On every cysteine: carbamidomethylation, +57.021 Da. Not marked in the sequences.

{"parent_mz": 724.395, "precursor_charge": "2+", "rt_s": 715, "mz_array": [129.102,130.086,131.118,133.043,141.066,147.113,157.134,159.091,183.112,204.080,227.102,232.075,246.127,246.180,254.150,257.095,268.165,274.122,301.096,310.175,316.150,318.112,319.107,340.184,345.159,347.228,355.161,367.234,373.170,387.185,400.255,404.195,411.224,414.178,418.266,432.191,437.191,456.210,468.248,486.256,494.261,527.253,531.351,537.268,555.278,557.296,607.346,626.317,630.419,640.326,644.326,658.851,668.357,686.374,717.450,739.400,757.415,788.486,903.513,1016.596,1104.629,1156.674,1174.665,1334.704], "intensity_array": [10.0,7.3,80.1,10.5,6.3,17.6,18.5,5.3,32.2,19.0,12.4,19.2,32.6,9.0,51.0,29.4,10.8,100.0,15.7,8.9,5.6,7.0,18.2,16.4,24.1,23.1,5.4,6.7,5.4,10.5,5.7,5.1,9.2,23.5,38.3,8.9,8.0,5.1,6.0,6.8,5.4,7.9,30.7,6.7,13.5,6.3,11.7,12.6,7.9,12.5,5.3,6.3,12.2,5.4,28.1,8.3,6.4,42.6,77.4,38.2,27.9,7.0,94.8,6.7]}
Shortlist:
- LCASLDASVIATVK (confidence 0.99)
Molecular formula: C62H110N16O21S | Monoisotopic mass: 1446.7752 Da | Bond coverage: 13 of 13 | Order not shown by the fragments: none
Annotation: 274.12 is b2 | 1174.67 is y12 | 903.51 is y9 | 788.49 is y8 | 418.27 is y4 | 1016.60 is y10 | 246.13 is a2 | 531.35 is y5 | 717.45 is y7 | 345.16 is b3 | 414.18 is b4-H2O | 347.23 is y3 | 232.08 is int(CA) | 204.08 is int(CA-CO) | 319.11 is int(CAS) | 147.11 is y1 | 301.10 is int(CAS-H2O) | 387.19 is int(ASLD) | 133.04 is imm. C(cam) | 129.10 is y1-H2O | 246.18 is y2 | 432.19 is b4 | 630.42 is y6 | 130.09 is y1-NH3 | 1334.70 is y13 | 658.85 is y13-H2O++ | 400.26 is y4-H2O | 316.15 is int(SLD) | 373.17 is int(DASV) | 404.20 is a4

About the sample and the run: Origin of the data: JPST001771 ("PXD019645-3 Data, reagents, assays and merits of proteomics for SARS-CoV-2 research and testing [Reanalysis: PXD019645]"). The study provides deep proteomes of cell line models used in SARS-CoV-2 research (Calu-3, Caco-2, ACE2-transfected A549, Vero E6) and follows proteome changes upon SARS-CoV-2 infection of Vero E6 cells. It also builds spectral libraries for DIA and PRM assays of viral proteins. Sample conditions: material: cells. The digesting enzyme was trypsin. Source instrument: Orbitrap Fusion Lumos.